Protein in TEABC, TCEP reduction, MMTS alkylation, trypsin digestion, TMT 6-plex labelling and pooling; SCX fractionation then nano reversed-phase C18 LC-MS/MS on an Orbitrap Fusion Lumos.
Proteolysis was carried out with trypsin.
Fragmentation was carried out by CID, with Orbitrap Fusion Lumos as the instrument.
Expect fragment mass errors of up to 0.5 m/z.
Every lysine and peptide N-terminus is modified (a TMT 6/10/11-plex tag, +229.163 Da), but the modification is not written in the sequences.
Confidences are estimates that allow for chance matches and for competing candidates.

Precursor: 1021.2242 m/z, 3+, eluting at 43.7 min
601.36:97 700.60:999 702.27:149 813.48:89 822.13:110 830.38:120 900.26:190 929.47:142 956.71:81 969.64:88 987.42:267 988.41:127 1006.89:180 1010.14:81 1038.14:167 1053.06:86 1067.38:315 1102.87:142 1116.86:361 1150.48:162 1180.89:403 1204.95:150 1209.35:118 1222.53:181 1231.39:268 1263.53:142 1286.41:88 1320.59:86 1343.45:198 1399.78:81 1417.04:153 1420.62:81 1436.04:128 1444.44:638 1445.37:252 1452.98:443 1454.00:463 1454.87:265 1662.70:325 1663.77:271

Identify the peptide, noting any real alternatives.
FNYGFEYLGVQDKLVQTPLTDR
ID confidence: high
Runners-up: n/a

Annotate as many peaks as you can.
601.36	y5
700.60	y10^2+
702.27	y6
822.13	y12^2+
830.38	y7
900.26	y14^2+
929.47	y8
956.71	y15^2+
987.42	b6
988.41	b6 isotope
1038.14	y16^2+
1067.38	b14^2+
1102.87	y17^2+
1116.86	b15^2+
1150.48	b7
1180.89	b16^2+
1204.95	y19^2+
1231.39	b17^2+
1263.53	b8
1286.41	y20^2+
1320.59	b9
1343.45	y21^2+
1399.78	y10
1444.44	b21^2+
1662.70	b12
1663.77	b12 isotope

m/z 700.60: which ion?
The peak at m/z 700.60 is the ion y10^2+, which here means the last 10 residues (KLVQTPLTDR), charge 2+.

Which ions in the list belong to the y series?
y5, y6, y7, y8, y10, y12, y14, y15, y16, y17, y19, y20 and y21.